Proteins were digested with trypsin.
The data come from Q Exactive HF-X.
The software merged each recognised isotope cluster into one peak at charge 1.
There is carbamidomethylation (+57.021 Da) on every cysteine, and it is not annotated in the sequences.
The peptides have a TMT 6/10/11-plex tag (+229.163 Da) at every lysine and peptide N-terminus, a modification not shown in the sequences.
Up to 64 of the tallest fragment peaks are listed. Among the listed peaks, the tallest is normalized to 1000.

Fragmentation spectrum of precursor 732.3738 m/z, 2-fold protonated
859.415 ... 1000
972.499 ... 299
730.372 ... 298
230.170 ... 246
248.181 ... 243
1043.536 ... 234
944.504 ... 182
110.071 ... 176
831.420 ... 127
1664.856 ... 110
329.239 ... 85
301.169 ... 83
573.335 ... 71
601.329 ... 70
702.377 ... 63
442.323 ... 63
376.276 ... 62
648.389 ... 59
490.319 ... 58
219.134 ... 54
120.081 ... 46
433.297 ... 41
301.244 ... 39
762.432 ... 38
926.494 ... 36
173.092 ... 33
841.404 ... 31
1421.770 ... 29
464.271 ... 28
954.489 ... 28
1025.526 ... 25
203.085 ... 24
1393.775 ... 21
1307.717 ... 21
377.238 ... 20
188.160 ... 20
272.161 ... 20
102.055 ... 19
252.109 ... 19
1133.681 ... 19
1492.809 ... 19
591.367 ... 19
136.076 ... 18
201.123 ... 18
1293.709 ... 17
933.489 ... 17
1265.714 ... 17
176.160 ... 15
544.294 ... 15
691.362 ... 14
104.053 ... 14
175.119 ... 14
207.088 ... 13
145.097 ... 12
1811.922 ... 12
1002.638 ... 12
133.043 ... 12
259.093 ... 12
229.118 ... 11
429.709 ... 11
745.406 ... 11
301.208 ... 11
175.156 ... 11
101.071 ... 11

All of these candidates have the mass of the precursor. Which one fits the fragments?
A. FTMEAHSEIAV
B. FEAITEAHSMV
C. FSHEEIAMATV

C, which is FSHEEIAMATV.

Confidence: confident
Peak annotations:
859.415  b5+
972.499  b6+
730.372  b4+
230.170  cleaved tag
1043.536  b7+
944.504  a6+
110.071  immonium H
831.420  a5+
573.335  a3+
601.329  b3+
702.377  a4+
219.134  y2+
120.081  immonium F
173.092  internal-AT
841.404  b5-H2O+
464.271  b2+
954.489  b6-H2O+
1025.526  b7-H2O+
203.085  internal-AM
377.238  b1+
272.161  y3-H2O+
102.055  immonium E
201.123  y2-H2O+
104.053  immonium M
145.097  internal-AT-CO
259.093  internal-EE